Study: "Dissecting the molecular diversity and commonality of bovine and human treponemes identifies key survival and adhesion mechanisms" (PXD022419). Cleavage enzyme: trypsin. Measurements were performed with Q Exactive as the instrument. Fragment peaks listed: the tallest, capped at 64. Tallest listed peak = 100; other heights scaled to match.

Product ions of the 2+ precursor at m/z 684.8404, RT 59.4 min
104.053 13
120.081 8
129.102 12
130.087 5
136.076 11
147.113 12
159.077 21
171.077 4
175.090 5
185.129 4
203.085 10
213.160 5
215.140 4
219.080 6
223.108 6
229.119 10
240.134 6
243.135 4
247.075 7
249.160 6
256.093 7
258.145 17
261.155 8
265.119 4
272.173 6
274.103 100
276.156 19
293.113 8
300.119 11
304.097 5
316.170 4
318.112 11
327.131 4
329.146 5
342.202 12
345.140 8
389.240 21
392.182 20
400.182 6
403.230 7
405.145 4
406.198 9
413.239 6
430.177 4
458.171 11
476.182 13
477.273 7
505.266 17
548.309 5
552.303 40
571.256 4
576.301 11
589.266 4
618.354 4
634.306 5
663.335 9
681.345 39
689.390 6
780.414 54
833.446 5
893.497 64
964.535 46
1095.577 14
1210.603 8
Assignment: TGDMALVEYIEK (99%)
Calculated monoisotopic mass: 1367.6643 Da
Mass error: +1.4 ppm
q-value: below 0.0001
From protein: Component of SufBCD complex, ATP-binding component of ABC superfamily (sufC, A0A0B7GTI4)
Measured neutral mass: 1367.666 Da
Stretches of unproven order: T1-G2
Ions assigned: M immonium (104.053), y(1)-H2O (129.102), y(1)-NH3 (130.087), Y immonium (136.076), y(1) (147.113), b(2) (159.077), int MA-CO (175.090), int AL (185.129), int MA (203.085), int LV (213.160), int IE-CO (215.140), int DM-CO (219.080), int VE (229.119), int IE (243.135), int DM (247.075), b(3)-H2O (256.093), y(2)-H2O (258.145), int EY-CO (265.119), b(3) (274.103), y(2) (276.156), int EY (293.113), int GDM (304.097), int MAL (316.170), int DMA (318.112), int LVE (342.202), y(3) (389.240), int VEY (392.182), b(4) (405.145), int EYI (406.198), int ALVE (413.239), b(5)-H2O (458.171), b(5) (476.182), int LVEY (505.266), y(4) (552.303), b(6)-H2O (571.256), b(6) (589.266), y(5)-H2O (663.335), y(5) (681.345), y(6) (780.414), y(7) (893.497), y(8) (964.535), y(9) (1095.577), y(10) (1210.603)